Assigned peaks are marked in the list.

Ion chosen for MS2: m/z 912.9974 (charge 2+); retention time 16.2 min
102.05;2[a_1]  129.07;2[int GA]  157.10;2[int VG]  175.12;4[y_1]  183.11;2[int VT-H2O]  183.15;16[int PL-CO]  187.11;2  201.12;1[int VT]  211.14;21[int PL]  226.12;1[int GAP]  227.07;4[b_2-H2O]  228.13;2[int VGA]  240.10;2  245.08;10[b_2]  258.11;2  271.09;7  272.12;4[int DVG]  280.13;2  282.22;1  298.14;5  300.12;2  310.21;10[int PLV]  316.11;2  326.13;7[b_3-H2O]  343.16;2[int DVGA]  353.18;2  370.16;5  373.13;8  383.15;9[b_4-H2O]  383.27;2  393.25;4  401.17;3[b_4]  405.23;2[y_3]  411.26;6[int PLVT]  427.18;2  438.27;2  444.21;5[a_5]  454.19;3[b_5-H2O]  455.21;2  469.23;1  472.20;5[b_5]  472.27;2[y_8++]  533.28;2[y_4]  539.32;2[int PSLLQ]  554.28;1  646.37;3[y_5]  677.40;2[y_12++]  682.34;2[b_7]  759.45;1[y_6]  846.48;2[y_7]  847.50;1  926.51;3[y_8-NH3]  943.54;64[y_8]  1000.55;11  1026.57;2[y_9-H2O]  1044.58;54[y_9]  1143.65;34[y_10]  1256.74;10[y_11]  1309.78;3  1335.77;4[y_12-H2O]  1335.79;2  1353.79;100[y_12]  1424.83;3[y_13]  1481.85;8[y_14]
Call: EDVGAPLVTPSLLQMVR, probability 0.99
Modified residues: none; Bonds covered: 14 of 16; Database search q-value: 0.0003; Neutral mass: 1823.980 Da

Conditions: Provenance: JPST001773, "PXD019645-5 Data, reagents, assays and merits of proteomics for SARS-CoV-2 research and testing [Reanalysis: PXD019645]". Proteins were proteolysed with trypsin. Acquisition was done on Orbitrap Fusion Lumos.